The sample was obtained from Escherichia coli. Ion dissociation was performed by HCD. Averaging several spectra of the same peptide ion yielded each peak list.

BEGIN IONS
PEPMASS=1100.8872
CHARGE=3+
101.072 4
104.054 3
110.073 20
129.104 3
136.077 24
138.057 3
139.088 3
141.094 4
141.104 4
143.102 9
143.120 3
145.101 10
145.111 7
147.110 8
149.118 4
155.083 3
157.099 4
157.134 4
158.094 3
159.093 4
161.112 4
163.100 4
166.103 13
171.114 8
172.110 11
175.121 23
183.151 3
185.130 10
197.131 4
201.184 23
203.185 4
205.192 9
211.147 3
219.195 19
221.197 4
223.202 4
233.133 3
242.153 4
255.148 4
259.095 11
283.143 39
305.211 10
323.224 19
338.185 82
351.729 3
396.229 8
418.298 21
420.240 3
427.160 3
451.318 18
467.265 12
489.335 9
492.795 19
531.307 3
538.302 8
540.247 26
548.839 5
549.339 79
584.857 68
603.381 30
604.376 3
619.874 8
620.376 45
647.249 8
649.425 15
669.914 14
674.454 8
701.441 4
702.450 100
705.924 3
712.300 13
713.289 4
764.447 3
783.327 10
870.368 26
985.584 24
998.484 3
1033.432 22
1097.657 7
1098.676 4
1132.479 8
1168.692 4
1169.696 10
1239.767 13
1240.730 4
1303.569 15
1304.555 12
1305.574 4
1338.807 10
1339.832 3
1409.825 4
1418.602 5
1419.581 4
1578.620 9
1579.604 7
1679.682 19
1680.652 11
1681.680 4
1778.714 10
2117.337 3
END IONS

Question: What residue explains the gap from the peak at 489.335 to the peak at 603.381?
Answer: The gap equals 114.046 and corresponds to asparagine (N), which has a residue mass of 114.043.

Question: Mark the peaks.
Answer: 101.072 -> imm(Q), 136.077 -> imm(Y), 158.094 -> y1-NH3, 175.121 -> y1, 242.153 -> internal-AAV, 283.143 -> internal-PGQ, 305.211 -> intact tag, 338.185 -> y2, 396.229 -> internal-PGQL, 418.298 -> b1, 427.160 -> y8-NH3(2+), 467.265 -> internal-PGQLA, 489.335 -> b2, 538.302 -> internal-PGQLAA, 540.247 -> y4, 603.381 -> b3, 604.376 -> b3+i, 674.454 -> a4, 702.450 -> b4, 712.300 -> y6, 783.327 -> y7, 870.368 -> y8, 1033.432 -> y9, 1097.657 -> b8, 1098.676 -> b8+i, 1132.479 -> y10, 1168.692 -> b9, 1239.767 -> b10, 1303.569 -> y12, 1304.555 -> y12+i, 1305.574 -> y12+2i, 1338.807 -> b11, 1339.832 -> b11+i, 1409.825 -> b12, 1418.602 -> y13, 1578.620 -> y14, 1579.604 -> y14+i, 1679.682 -> y15, 1778.714 -> y16

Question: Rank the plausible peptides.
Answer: (+304.21)-LANVPGQLAAVAIVTC(+57.02)DGNVYSAGDSDYR, very strong, 99%

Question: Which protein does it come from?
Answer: Glutaminase 1 (glsA1, P77454), residues 33 to 61.

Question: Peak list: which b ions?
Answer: b1, b2, b3, b4, b8, b9, b10, b11 and b12.